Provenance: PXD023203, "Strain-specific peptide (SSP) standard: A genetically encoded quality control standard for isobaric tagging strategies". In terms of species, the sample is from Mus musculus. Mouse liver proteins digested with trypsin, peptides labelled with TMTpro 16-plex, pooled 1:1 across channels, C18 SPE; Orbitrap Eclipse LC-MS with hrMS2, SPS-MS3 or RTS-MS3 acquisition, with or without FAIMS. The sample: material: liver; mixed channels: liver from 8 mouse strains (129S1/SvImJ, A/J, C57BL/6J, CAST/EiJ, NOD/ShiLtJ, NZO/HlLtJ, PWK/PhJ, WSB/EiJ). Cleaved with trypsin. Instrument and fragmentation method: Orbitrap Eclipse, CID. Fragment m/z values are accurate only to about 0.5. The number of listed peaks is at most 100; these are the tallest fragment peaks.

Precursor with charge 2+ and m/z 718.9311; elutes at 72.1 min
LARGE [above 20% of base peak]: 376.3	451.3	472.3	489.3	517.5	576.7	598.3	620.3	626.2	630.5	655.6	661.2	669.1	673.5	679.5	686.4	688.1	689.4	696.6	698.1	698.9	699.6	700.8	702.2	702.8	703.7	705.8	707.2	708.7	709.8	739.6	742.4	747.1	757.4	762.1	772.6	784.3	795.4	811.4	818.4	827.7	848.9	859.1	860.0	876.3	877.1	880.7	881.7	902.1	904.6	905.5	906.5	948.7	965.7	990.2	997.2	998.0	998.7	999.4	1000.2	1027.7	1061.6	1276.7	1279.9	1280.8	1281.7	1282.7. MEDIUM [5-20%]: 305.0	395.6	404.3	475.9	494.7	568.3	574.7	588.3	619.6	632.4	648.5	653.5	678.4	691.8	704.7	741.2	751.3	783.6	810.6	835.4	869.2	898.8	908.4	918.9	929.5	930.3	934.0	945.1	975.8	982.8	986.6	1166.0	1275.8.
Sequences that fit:
  (+304.21)-ALHIPESLPR, 90%
Molecular formula: C59[13C]7H110N16[15N]2O17 | Matched intensity: 10% | Bond coverage: 5 of 9 | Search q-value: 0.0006 | Taxon: Mus musculus | Order not shown by the fragments: P5-E6, S7-R10
Identified fragments: 376.3 b1, 472.3 y4, 489.3 b2, 626.2 b3, 739.6 b4, 811.4 y7, 948.7 y8, 965.7 b6, 1061.6 y9